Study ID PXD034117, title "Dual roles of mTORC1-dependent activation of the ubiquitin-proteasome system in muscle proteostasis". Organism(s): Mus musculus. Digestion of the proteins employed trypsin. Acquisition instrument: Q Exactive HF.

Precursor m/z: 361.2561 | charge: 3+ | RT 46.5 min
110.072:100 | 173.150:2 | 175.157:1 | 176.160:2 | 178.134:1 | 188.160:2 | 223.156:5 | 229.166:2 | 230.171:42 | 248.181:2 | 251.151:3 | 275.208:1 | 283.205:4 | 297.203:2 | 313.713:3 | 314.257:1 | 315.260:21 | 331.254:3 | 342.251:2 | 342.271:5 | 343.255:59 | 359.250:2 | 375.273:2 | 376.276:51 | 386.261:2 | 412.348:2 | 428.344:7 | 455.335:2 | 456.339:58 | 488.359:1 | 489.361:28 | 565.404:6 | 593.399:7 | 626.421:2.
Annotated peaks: no assignments
Candidates: unidentified